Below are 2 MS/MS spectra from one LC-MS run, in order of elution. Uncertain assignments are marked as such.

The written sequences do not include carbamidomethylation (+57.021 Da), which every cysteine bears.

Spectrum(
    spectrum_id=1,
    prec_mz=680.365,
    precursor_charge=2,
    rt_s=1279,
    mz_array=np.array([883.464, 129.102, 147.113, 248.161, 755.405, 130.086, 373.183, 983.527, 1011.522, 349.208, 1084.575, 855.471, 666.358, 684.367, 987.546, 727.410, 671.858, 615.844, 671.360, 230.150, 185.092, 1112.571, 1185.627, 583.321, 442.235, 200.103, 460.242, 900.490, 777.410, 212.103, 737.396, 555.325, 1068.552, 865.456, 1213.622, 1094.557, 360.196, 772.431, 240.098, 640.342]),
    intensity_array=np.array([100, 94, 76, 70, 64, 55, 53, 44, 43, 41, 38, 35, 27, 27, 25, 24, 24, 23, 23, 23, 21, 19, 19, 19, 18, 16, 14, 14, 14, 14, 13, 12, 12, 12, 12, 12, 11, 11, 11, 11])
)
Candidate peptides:
1) ESRPLTAQQTTK	75%
Measured neutral mass: 1358.715 Da
Peak labels: 147.113 -> y1 +K, 248.161 -> y2 +T, 349.208 -> y3 +T, 777.410 -> y7, 987.546 -> y9 +PL, 615.844 -> y11(2+) +SR, 373.183 -> b3 +ESR, 583.321 -> b5 +PL, 684.367 -> b6 +T, 755.405 -> b7 +A, 883.464 -> b8 +Q, 442.235 -> b8(2+), 1011.522 -> b9 +Q, 1112.571 -> b10 +T, 1213.622 -> b11 +T, 129.102 -> y1-H2O, 130.086 -> y1-NH3, 230.150 -> y2-H2O, 460.242 -> y4-NH3, 666.358 -> b6-H2O, 737.396 -> b7-H2O, 865.456 -> b8-H2O, 1094.557 -> b10-H2O, 555.325 -> a5, 727.410 -> a7, 855.471 -> a8, 983.527 -> a9, 1084.575 -> a10, 1185.627 -> a11, 671.360 -> precursor-H2O(2+), 671.858 -> precursor-NH3(2+), 200.103 -> internal AQ

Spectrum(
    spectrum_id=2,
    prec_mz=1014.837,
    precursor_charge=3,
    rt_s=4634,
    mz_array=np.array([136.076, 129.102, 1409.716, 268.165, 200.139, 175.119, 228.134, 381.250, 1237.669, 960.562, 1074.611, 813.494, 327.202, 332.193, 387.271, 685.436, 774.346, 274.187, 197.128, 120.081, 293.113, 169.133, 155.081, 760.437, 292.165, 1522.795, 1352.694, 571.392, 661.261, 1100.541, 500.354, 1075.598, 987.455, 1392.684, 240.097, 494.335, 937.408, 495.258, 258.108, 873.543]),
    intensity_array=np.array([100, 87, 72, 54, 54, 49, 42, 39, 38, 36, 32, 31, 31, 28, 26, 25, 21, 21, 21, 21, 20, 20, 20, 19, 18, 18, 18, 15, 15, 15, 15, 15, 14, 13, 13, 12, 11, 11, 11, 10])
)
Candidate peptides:
1) NLVKQN[Deamidated]CELYEQLGDYNFQNALLVR	75%
2) NLVKQ[Deamidated]NCELYEQLGDYNFQNALLVR	15%
The peaks do not settle the modification site.
Measured neutral mass: 3041.489 Da
Peak labels, assuming the first: 175.119 -> y1 +R, 274.187 -> y2 +V, 387.271 -> y3 +L, 500.354 -> y4 +L, 571.392 -> y5 +A, 685.436 -> y6 +N, 813.494 -> y7 +Q, 960.562 -> y8 +F, 1074.611 -> y9 +N, 1237.669 -> y10 +Y, 1352.694 -> y11 +D, 1409.716 -> y12 +G, 1522.795 -> y13 +L, 228.134 -> b2 +NL, 327.202 -> b3 +V, 987.455 -> b8, 1100.541 -> b9 +L, 1392.684 -> y12-NH3, 200.139 -> a2, 240.097 -> internal EQ-H2O, 258.108 -> internal EQ, 293.113 -> internal YE, 120.081 -> imm. F, 136.076 -> imm. Y

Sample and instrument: Digestion of the proteins employed trypsin. Instrument: Q Exactive.